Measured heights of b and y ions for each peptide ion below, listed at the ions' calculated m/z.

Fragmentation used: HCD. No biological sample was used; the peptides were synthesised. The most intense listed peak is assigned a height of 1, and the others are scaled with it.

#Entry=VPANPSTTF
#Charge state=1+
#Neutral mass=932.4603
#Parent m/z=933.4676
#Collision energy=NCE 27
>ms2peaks
197.128 0.06 (b2)
267.134 0.03 (y2)
268.166 0.04 (b3)
368.182 0.03 (y3)
382.208 0.59 (b4)
479.261 0.05 (b5)
552.266 1.00 (y5)
566.293 0.17 (b6)
666.309 0.18 (y6)
667.341 0.18 (b7)
737.346 0.03 (y7)
768.389 0.10 (b8)
834.399 0.34 (y8)

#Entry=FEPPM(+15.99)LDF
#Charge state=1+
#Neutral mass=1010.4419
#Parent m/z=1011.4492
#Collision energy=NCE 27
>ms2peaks
277.118 0.02 (b2)
638.285 0.06 (y5)
731.343 0.03 (b6)
735.338 1.00 (y6)

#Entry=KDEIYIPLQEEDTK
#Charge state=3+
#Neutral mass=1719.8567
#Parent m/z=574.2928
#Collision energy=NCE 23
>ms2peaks
244.129 0.01 (b2)
248.160 0.09 (y2)
325.163 0.01 (b5++)
363.187 0.01 (y3)
375.169 0.05 (y6++)
381.705 0.04 (b6++)
430.232 0.15 (b7++)
480.238 1.00 (y8++)
486.256 0.07 (b4)
492.230 0.03 (y4)
536.780 0.05 (y9++)
621.273 0.12 (y5)
649.319 0.50 (b5)
749.331 0.26 (y6)
762.403 0.66 (b6)
862.415 0.08 (y7)
959.468 0.38 (y8)
972.540 0.03 (b8)

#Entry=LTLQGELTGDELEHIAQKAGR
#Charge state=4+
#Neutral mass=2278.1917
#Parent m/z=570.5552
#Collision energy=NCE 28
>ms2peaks
215.139 0.32 (b2)
216.140 0.03 (y4++)
232.140 0.02 (y2)
303.178 0.04 (y3)
372.230 0.02 (y7++)
374.884 0.02 (y10+++)
417.898 0.02 (y11+++)
431.272 0.04 (y4)
440.759 0.10 (y8++)
456.282 0.04 (b4)
475.248 0.14 (y13+++)
505.281 0.11 (y9++)
508.930 0.19 (y14+++)
513.303 0.02 (b5)
546.625 0.10 (y15+++)
559.331 0.02 (y5)
561.823 0.16 (y10++)
608.646 0.17 (y17+++)
626.344 0.15 (y11++)
630.368 0.11 (y6)
642.346 0.12 (b6)
651.333 0.15 (y18+++)
683.360 0.05 (b19+++)
683.857 0.20 (y12++)
689.027 0.13 (y19+++)
712.368 1.00 (y13++)
722.710 0.04 (y20+++)
743.452 0.04 (y7)
755.430 0.05 (b7)
762.892 0.86 (y14++)
819.434 0.29 (y15++)
880.511 0.05 (y8)
883.955 0.06 (y16++)
912.466 0.51 (y17++)
976.495 0.07 (y18++)
1009.554 0.03 (y9)

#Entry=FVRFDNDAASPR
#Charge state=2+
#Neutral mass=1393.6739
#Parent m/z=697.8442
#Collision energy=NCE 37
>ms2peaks
175.119 0.53 (y1)
247.144 0.20 (b2)
272.172 0.26 (y2)
359.204 0.11 (y3)
390.195 0.02 (b6++)
403.245 0.20 (b3)
430.241 0.11 (y4)
447.709 0.17 (b7++)
483.227 0.03 (b8++)
501.278 1.00 (y5)
574.776 0.08 (y10++)
616.305 0.13 (y6)
624.310 0.05 (y11++)
665.341 0.46 (b5)
730.348 0.49 (y7)
779.383 0.08 (b6)
845.375 0.27 (y8)
894.410 0.98 (b7)
965.448 0.23 (b8)
992.443 0.49 (y9)
1036.485 0.20 (b9)
1123.517 0.24 (b10)
1220.569 0.03 (b11)

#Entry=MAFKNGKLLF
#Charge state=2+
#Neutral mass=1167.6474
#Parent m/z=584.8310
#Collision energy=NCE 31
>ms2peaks
203.085 0.87 (b2)
350.153 0.25 (b3)
410.258 0.23 (y7++)
483.792 0.82 (y8++)
519.311 0.66 (y9++)
691.414 1.00 (y6)
819.509 0.57 (y7)
966.577 0.45 (y8)
1037.614 0.25 (y9)